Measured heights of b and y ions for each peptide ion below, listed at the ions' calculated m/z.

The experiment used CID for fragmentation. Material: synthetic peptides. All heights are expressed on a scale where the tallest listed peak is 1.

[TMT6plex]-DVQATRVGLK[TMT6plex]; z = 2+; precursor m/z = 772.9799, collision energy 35
345.197(0.08) (b1);
376.276(0.11) (y1);
444.266(0.03) (b2);
451.803(0.01) (y6^2);
487.321(0.01) (y7^2);
489.360(0.02) (y2);
528.804(0.02) (b8^2);
546.381(0.06) (y3);
551.351(0.05) (y8^2);
572.324(0.06) (b3);
585.346(0.02) (b9^2);
600.885(1.00) (y9^2);
643.361(0.05) (b4);
645.450(0.06) (y4);
744.409(0.05) (b5);
801.551(0.02) (y5);
900.510(0.03) (b6);
902.598(0.03) (y6);
973.636(0.05) (y7);
999.578(0.02) (b7);
1101.694(0.04) (y8);
1169.684(0.04) (b9);
1200.763(0.06) (y9)

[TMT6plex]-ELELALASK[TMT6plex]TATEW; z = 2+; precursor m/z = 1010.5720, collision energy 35
359.213(0.10) (b1);
472.297(0.07) (b2);
561.803(0.03) (y8^2);
601.339(0.28) (b3);
607.272(0.03) (y5);
618.345(0.02) (y9^2);
653.864(0.05) (y10^2);
707.440(0.16) (b9^2);
714.424(0.22) (b4);
757.963(0.24) (b10^2);
774.927(0.04) (y12^2);
785.461(0.47) (b5);
793.482(0.29) (b11^2);
831.469(0.35) (y13^2);
844.006(0.39) (b12^2);
898.545(0.37) (b6);
908.527(1.00) (b13^2);
964.530(0.41) (y6);
969.582(0.37) (b7);
1051.562(0.27) (y7);
1056.614(0.37) (b8);
1122.599(0.25) (y8);
1235.683(0.22) (y9);
1306.720(0.13) (y10);
1413.872(0.06) (b9);
1419.804(0.12) (y11);
1514.919(0.01) (b10);
1548.847(0.07) (y12);
1661.931(0.14) (y13);
1687.004(0.02) (b12)

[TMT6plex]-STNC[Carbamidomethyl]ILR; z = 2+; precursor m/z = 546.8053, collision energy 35
175.119(0.44) (y1);
317.202(0.11) (b1);
418.250(0.11) (b2);
532.293(0.44) (b3);
675.361(0.22) (y5);
692.323(0.56) (b4);
776.408(0.22) (y6);
805.408(0.89) (b5);
918.492(1.00) (b6)

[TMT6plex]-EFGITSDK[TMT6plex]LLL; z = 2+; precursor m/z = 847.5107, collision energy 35
358.270(0.01) (y3);
359.213(0.10) (b1);
506.281(0.08) (b2);
563.303(0.12) (b3);
668.408(0.25) (y10^2);
676.387(0.15) (b4);
715.528(0.56) (y4);
725.421(0.69) (b9^2);
777.434(0.09) (b5);
781.963(1.00) (b10^2);
830.555(0.04) (y5);
864.466(0.04) (b6);
917.587(0.10) (y6);
979.493(0.57) (b7);
1018.635(0.25) (y7);
1131.719(0.05) (y8);
1188.740(0.13) (y9);
1335.808(0.19) (y10);
1336.751(0.02) (b8)

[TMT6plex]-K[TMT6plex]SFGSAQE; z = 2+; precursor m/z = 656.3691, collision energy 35
276.119(0.03) (y2);
434.188(0.01) (y4);
439.779(0.06) (b4^2);
483.295(0.09) (b5^2);
491.210(0.06) (y5);
518.813(0.22) (b6^2);
582.843(1.00) (b7^2);
587.428(0.09) (b1);
638.278(0.33) (y6);
674.460(0.05) (b2);
725.310(0.01) (y7);
821.529(0.03) (b3);
878.550(0.03) (b4);
965.582(0.03) (b5);
1036.619(0.10) (b6)

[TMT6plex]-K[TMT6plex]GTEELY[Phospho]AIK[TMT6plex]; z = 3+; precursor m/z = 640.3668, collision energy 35
280.702(0.03) (y3^2);
294.218(0.04) (b1^2);
322.728(0.03) (b2^2);
373.252(0.09) (b3^2);
376.276(0.34) (y1);
437.774(0.54) (b4^2);
458.759(0.02) (y5^2);
489.360(0.23) (y2);
502.295(1.00) (b5^2);
558.837(0.49) (b6^2);
560.397(0.32) (y3);
587.428(0.04) (b1);
666.836(0.10) (y9^2);
680.352(0.28) (b7^2);
715.870(0.27) (b8^2);
745.497(0.02) (b3);
772.412(0.20) (b9^2);
803.427(0.24) (y4);
874.540(0.10) (b4);
916.511(0.26) (y5);
1003.582(0.04) (b5);
1116.667(0.01) (b6);
1332.665(0.01) (y9)

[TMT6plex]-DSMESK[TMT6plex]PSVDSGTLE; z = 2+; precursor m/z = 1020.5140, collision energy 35
345.197(0.07) (b1);
432.229(0.03) (b2);
563.270(0.03) (b3);
660.847(0.06) (b8^2);
692.312(0.09) (b4);
710.381(0.07) (b9^2);
739.383(0.03) (y12^2);
767.895(1.00) (b10^2);
779.344(0.03) (b5);
804.903(0.01) (y13^2);
811.411(0.07) (b11^2);
839.922(0.09) (b12^2);
848.419(0.05) (y14^2);
890.445(0.26) (b13^2);
904.426(0.10) (y9);
946.987(0.25) (b14^2);
1136.602(0.18) (b6);
1261.684(0.03) (y10);
1320.687(0.01) (b8);
1348.716(0.07) (y11);
1419.755(0.02) (b9);
1477.758(0.01) (y12);
1534.782(0.01) (b10);
1678.836(0.01) (b12);
1695.831(0.05) (y14)

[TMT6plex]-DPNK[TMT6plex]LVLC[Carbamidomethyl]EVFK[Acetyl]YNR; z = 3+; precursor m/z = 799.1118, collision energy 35
345.197(0.23) (b1);
452.225(0.04) (y3);
457.279(0.09) (b4^2);
499.259(0.01) (y7^2);
513.821(0.33) (b5^2);
556.293(0.09) (b3);
563.355(0.43) (b6^2);
619.897(0.20) (b7^2);
622.331(0.05) (y4);
685.350(0.03) (y10^2);
699.913(0.11) (b8^2);
741.892(0.01) (y11^2);
764.434(0.26) (b9^2);
769.399(0.15) (y5);
813.968(0.15) (b10^2);
868.468(0.11) (y6);
887.502(0.08) (b11^2);
920.521(0.03) (y12^2);
972.555(0.10) (b12^2);
977.543(0.02) (y13^2);
997.510(0.08) (y7);
1026.635(1.00) (b5);
1054.087(0.04) (b13^2);
1111.108(0.06) (b14^2);
1125.703(0.04) (b6);
1157.541(0.15) (y8);
1238.787(0.02) (b7);
1270.625(0.17) (y9);
1369.693(0.07) (y10);
1482.777(0.02) (y11)

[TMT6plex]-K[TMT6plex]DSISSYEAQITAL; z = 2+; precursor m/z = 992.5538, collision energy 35
587.428(0.03) (b1);
620.353(0.03) (b7^2);
684.874(0.14) (b8^2);
702.455(0.10) (b2);
720.393(0.17) (b9^2);
784.422(1.00) (b10^2);
840.964(0.77) (b11^2);
891.488(0.45) (b12^2);
902.571(0.04) (b4);
927.006(0.33) (b13^2);
1076.635(0.01) (b6);
1239.698(0.02) (b7);
1368.741(0.07) (b8);
1439.778(0.04) (b9);
1567.837(0.03) (b10);
1680.921(0.01) (b11)

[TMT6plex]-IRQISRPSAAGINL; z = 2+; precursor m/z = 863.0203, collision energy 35
343.254(0.03) (b1);
487.287(0.01) (y5);
499.355(0.05) (b2);
558.325(0.01) (y6);
584.362(0.02) (b8^2);
619.880(0.01) (b9^2);
627.414(0.02) (b3);
655.399(0.04) (b10^2);
683.909(0.05) (b11^2);
691.897(0.03) (y13^2);
740.498(0.14) (b4);
742.409(0.08) (y8);
797.473(1.00) (b13^2);
827.530(0.03) (b5);
898.510(0.02) (y9);
983.631(0.07) (b6);
985.543(0.05) (y10);
1098.627(0.05) (y11);
1226.685(0.09) (y12);
1366.812(0.02) (b11)

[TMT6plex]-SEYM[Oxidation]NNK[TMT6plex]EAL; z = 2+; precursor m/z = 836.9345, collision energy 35
317.202(0.09) (b1);
446.245(0.39) (b2);
609.308(0.27) (b3);
671.347(0.14) (b7^2);
689.440(0.20) (y4);
735.869(1.00) (b8^2);
756.344(0.08) (b4);
771.387(0.45) (b9^2);
870.386(0.06) (b5);
917.525(0.19) (y6);
984.429(0.07) (b6);
1064.561(0.08) (y7);
1227.624(0.17) (y8);
1356.667(0.06) (y9)

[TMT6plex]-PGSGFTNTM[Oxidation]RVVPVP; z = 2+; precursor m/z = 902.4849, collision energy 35
697.358(0.20) (b11^2);
746.893(0.50) (b12^2);
795.419(0.30) (b13^2);
813.465(0.90) (y7);
844.953(1.00) (b14^2);
1492.778(0.10) (b12)